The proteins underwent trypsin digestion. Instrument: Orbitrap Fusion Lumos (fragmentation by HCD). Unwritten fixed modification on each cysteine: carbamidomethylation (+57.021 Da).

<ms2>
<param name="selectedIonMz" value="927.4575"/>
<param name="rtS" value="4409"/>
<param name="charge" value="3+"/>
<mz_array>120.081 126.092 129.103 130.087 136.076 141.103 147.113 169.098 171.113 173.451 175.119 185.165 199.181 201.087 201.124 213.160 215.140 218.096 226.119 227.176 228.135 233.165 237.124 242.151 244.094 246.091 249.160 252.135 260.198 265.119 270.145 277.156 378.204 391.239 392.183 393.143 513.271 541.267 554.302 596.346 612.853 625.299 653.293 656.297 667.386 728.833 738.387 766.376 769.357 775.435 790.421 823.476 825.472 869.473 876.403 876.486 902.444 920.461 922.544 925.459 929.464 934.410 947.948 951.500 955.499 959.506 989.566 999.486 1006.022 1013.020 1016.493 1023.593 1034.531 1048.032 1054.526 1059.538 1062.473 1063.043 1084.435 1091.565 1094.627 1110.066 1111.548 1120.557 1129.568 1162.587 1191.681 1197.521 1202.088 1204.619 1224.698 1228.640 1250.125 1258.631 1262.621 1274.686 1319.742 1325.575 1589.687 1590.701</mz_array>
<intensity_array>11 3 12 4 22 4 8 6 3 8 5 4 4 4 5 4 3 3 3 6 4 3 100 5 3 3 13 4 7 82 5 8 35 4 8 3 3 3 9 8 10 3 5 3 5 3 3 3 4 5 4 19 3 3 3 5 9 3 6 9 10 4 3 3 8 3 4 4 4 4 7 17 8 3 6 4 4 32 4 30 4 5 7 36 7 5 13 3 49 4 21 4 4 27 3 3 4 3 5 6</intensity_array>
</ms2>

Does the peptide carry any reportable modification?
No modifications to list.

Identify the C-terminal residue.
K = lysine.

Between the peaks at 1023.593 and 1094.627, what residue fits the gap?
The spacing comes out at 71.034. That corresponds to alanine (A), residue mass 71.037.

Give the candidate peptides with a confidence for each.
#1 TYLYDGGTGDRFDQPATVGVIYMLK [0.99]

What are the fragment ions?
120.081	Imm-F
129.103	y_1-H2O+
130.087	y_1-NH3+
136.076	Imm-Y
141.103	internal-PA-CO
147.113	y_1+
169.098	internal-PA
185.165	internal-VI-CO
201.124	internal-TV
213.160	internal-VI
226.119	internal-QP
237.124	a_2+
244.094	internal-DQ
249.160	internal-YL-CO
252.135	internal-PAT-H2O
260.198	y_2+
265.119	b_2+
270.145	internal-PAT
277.156	internal-YL
378.204	b_3+
391.239	y_3+
392.183	internal-LYD
393.143	internal-YDGG
513.271	a_4+
541.267	b_4+
554.302	y_4+
596.346	y_11++
656.297	b_5+
667.386	y_5+
823.476	y_7+
869.473	y_15++
922.544	y_8+
955.499	y_17++
1006.022	y_18++
1023.593	y_9+
1034.531	y_19++
1054.526	y_20-NH3++
1063.043	y_20++
1094.627	y_10+
1111.548	y_21-H2O++
1120.557	y_21++
1191.681	y_11+
1202.088	y_22++
1250.125	y_23-NH3++
1258.631	y_23++
1319.742	y_12+
1589.687	b_14+
1590.701	b_14+ isotope

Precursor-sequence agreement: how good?
Calculated m/z: 927.4582; error: -0.7 ppm.

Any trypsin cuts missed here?
Yes, 1; the enzyme did not cut after R11.